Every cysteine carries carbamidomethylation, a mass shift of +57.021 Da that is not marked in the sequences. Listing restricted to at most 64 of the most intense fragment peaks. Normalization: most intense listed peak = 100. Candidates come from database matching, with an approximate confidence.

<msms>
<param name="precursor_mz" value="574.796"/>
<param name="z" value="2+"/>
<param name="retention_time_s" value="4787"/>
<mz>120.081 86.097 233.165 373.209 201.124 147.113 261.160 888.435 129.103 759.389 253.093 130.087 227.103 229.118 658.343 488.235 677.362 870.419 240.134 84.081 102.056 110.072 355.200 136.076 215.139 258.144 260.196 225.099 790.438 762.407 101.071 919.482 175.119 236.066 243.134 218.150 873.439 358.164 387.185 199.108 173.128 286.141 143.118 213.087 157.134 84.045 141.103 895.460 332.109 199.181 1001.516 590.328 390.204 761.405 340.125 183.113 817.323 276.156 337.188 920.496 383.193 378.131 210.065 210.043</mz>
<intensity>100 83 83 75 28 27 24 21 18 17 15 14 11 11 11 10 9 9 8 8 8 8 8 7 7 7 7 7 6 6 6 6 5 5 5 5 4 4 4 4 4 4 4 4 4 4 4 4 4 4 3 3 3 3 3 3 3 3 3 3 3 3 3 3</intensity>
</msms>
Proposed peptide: FLETGIDPEK
Probability correct: 0.99
Other contenders: none
PTMs: none
Formula: C52H81N11O18
Calculated monoisotopic mass: 1147.5761 Da
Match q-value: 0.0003
Source protein: ABC transporter domain-containing protein (pmp-4, O45730)
Residues: 7-16
Protein's organism: Caenorhabditis elegans
Residues the ladder does not order: G5-I6
Peak annotations: 84.05 is E-H2O immonium, 84.08 is K-NH3 immonium, 86.10 is L/I immonium, 102.06 is E immonium, 120.08 is F immonium, 129.10 is y1-H2O, 130.09 is y1-NH3, 147.11 is y1, 199.11 is int. PE-CO, 201.12 is int. ID-CO, 213.09 is int. DP, 215.14 is int. LE-CO, 227.10 is int. PE, 229.12 is int. ID, 233.17 is a2, 243.13 is int. LE, 258.14 is y2-H2O, 261.16 is b2, 276.16 is y2, 286.14 is int. GID, 355.20 is y3-H2O, 373.21 is y3, 383.19 is int. GIDP, 387.19 is int. TGID, 390.20 is b3, 488.24 is y4, 658.34 is y6, 759.39 is y7, 870.42 is y8-H2O, 873.44 is b8, 888.44 is y8, 1001.52 is y9

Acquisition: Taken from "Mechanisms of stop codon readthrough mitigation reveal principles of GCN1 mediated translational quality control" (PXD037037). Organisms in this study: Caenorhabditis elegans and Homo sapiens. The peptides come from proteins digested with trypsin. Tandem mass spectra were obtained on Q Exactive HF by means of HCD fragmentation.